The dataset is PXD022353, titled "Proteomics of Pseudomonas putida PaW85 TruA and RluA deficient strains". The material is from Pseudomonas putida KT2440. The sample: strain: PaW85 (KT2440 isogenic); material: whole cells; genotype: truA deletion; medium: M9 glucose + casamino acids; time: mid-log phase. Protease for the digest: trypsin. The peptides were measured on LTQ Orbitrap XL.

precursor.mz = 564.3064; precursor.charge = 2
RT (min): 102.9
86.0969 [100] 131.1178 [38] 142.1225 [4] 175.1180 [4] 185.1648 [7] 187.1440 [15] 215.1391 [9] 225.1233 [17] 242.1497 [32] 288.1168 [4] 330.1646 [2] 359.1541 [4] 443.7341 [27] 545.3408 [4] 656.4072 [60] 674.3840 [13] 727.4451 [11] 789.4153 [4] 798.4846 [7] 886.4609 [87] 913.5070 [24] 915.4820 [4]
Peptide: LQPDEGISLR
P(correct): 99%
Modified residues: none; Calculated monoisotopic mass: 1126.5982 Da; Intensity explained: 61%; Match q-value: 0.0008; From protein: Glucose-6-phosphate 1-dehydrogenase (zwfA, Q88P31); Position in protein: 374-383; Measured neutral mass: 1126.598 Da; Residues whose order the peaks leave open: L1-Q2, G6-L9
Peaks accounted for:
86.0969  imm(L/I)
175.1180  y1
225.1233  b2-NH3
242.1497  b2
443.7341  y8++
545.3408  y5
674.3840  y6
789.4153  y7
886.4609  y8